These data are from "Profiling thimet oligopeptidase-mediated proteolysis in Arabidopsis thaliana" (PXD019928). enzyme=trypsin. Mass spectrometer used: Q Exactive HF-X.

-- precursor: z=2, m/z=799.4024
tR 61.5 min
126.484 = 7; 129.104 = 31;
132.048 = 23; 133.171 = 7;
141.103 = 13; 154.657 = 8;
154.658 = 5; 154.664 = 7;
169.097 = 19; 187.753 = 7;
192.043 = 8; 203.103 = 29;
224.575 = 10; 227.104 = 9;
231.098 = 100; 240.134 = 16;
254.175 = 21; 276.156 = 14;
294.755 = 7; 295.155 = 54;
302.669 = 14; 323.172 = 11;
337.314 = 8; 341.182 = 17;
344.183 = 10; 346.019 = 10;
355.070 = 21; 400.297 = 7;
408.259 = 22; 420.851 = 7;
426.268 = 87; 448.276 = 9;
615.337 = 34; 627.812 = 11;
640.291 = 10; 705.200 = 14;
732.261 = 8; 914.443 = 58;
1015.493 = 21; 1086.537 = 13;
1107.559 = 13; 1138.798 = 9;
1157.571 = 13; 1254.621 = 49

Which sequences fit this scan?
TEIPAATPSDPQ(+0.98)LKE
Posterior probability: 95%

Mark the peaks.
int. PA-CO = 141.103 | int. PA = 169.097 | a2 = 203.103 | int. PQ(+0.98) = 227.104 | b2 = 231.098 | int. PAA = 240.134 | y2 = 276.156 | int. PAAT = 341.182 | b3 = 344.183 | y5 = 615.337 | y12²⁺ = 627.812 | y8 = 914.443 | y9 = 1015.493 | y10 = 1086.537 | y11 = 1157.571 | y12 = 1254.621

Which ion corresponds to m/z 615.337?
The peak at m/z 615.337 comes from y5, that is, the last 5 residues (PQLKE), charge 1+.

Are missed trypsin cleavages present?
Number missed: 1, directly after K14.

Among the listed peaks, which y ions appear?
y2, y5, y8, y9, y10, y11 and y12.